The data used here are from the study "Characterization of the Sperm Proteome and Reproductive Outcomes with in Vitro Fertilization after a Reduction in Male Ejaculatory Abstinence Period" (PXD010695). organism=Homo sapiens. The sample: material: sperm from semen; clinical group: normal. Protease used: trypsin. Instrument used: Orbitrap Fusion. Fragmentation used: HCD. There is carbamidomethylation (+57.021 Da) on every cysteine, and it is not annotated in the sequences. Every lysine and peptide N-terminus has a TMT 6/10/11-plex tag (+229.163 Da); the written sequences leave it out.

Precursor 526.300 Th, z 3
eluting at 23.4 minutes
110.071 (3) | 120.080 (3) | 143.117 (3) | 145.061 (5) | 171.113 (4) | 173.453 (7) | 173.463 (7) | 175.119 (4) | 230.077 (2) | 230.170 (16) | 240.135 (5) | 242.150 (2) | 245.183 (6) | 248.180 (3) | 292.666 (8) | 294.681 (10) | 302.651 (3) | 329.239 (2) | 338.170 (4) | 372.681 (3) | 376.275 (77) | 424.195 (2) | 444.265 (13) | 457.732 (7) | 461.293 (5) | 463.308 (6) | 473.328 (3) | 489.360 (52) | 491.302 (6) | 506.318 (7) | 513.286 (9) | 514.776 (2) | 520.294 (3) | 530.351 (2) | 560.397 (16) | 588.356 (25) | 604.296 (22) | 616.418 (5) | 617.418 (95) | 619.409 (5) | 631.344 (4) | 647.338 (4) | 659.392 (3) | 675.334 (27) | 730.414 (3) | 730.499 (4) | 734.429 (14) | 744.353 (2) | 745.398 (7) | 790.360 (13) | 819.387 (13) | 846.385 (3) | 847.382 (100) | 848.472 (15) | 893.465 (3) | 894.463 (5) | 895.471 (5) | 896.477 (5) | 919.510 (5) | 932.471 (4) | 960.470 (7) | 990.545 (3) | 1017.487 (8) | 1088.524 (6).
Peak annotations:
y1: 376.275
y2: 489.360
y2 2+: 245.183
y3: 560.397
y4: 617.418
y5: 730.499
b1: 329.239
b2: 444.265
b3: 604.296
b4: 675.334
b5: 790.360
b6: 847.382
b7: 960.470
b8: 1017.487
b9: 1088.524
a4: 647.338
a6: 819.387
a7: 932.471
precursor-H2O 3+: 520.294
int. GI-CO: 143.117
int. GI: 171.113
int. IGA: 242.150
whole tag: 230.170
Potential peptides: {"VDCAN[Deamidated]GIGALK": "high, 99%"}
Monoisotopic mass: 1575.8696 Da | Matched intensity: 69% | Backbone bonds with an ion: 10 of 10 | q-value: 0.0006 | Organism: Homo sapiens | Observed mass: 1575.878 Da